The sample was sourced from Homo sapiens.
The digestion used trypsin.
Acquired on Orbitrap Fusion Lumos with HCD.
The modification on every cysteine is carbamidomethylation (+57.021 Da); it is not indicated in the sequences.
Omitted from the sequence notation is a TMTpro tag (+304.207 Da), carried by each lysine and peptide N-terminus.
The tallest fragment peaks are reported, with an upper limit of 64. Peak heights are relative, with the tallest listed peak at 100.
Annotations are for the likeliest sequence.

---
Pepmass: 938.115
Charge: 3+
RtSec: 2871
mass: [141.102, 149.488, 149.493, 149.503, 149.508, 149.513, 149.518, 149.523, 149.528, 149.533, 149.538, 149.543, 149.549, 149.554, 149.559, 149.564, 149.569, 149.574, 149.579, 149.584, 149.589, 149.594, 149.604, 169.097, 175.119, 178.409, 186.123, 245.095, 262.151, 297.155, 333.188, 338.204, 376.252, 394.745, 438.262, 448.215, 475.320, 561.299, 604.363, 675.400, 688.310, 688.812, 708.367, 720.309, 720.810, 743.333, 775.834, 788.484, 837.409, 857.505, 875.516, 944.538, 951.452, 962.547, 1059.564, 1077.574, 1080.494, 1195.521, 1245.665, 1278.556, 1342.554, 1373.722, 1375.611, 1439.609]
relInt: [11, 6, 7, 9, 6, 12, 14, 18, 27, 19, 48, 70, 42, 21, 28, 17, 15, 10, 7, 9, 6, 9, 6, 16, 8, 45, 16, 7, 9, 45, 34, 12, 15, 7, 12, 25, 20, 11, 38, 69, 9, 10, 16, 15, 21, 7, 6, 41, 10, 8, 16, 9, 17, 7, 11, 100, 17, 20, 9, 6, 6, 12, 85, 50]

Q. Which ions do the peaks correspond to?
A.
175.119  y1 +R
262.151  y2 +S
333.188  y3 +A
448.215  y4 +D
561.299  y5 +I
708.367  y6 +F
837.409  y7 +E
951.452  y8 +N
1080.494  y9 +E
1195.521  y10 +D
1342.554  y11 +M(ox)
1439.609  y12 +P
720.309  y12^2
376.252  b1 +A
475.320  b2 +V
604.363  b3 +E
675.400  b4 +A
788.484  b5 +L
875.516  b6 +S
962.547  b7 +S
1077.574  b8 +D
1245.665  b10 +PA
1373.722  b11 +Q
1278.556  y11-CH4SO
1375.611  y12-CH4SO
688.310  y12-CH4SO^2
857.505  b6-H2O
944.538  b7-H2O
1059.564  b8-H2O
141.102  internal-PA-CO
169.097  internal-PA
245.095  internal-PM(ox)
297.155  internal-PAQ
688.812  y12-CH4SO^2 13C
720.810  y12^2 13C

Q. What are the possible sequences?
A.
1. AVEALSSDPAQPM(ox)DENEFIDASR 99%

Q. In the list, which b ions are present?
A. b1, b2, b3, b4, b5, b6, b7, b8, b10 and b11.

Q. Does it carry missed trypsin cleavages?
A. Count: 0.